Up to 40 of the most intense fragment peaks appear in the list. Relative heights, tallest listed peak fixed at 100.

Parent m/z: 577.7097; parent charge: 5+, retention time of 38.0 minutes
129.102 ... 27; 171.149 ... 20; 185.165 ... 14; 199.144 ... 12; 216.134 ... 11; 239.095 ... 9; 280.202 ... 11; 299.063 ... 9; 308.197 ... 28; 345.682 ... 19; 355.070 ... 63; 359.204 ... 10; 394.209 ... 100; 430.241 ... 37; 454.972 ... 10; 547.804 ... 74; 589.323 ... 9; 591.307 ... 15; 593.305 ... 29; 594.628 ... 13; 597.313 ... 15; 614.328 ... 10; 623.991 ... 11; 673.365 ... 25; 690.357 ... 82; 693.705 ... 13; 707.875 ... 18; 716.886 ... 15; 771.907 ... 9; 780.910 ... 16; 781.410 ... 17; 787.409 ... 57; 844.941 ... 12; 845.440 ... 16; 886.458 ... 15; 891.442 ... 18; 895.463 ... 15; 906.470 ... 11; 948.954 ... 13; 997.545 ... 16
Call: VSKPSQLQAHTPASQQTPPLPPYASPR isolated at M+1 (confidence 90%)
Elemental formula: C128H203N37O39
Intensity explained: 70%
Bonds covered: 12 of 26
Protein match: Paired amphipathic helix protein Sin3a (SIN3A, Q96ST3)
Location: 250-276
Organism: Homo sapiens
Ions assigned:
216.13,int(SK)
308.20,int(PPL)
345.68,y6++
359.20,y3
394.21,y7++
430.24,y4
547.80,y10++
589.32,b11++
593.31,y5
597.31,b17+++
673.37,b13++
690.36,y6
707.88,b14-H2O++
716.89,b14++
771.91,b15-H2O++
780.91,b15++
781.41,b15++ iso1
787.41,y7
844.94,b16++
845.44,y16-NH3++
886.46,b17-H2O++
895.46,b17++
997.55,y9

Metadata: The sample was sourced from Homo sapiens. Digestion was done with trypsin. The technique used to fragment the peptides was HCD.